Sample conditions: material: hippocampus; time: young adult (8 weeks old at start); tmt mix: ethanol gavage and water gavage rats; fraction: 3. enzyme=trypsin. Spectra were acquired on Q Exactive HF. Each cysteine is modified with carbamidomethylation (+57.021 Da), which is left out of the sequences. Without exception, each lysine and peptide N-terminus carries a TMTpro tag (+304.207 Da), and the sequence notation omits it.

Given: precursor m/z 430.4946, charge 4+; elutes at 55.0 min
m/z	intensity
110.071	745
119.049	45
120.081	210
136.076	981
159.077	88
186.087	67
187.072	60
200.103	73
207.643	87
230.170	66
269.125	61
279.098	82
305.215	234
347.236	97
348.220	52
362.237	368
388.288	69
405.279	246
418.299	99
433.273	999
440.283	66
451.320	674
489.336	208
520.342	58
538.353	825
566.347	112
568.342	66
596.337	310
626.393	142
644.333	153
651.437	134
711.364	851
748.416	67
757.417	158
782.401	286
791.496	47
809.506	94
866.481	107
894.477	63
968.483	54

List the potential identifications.
GAYDAQGTLSK (confidence 99%)

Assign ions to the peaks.
  451.320 y1
  538.353 y2
  651.437 y3
  809.506 y5
  362.237 b1
  433.273 b2
  596.337 b3
  711.364 b4
  782.401 b5
  520.342 y2-18
  791.496 y5-18
  405.279 a2
  568.342 a3
  159.077 int. GT
  186.087 int. QG
  187.072 int. DA
  200.103 int. AQ
  279.098 int. YD
  136.076 immonium Y
  305.215 cleaved tag

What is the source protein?
Myelin basic protein (Mbp, P02688), residues 167 to 177.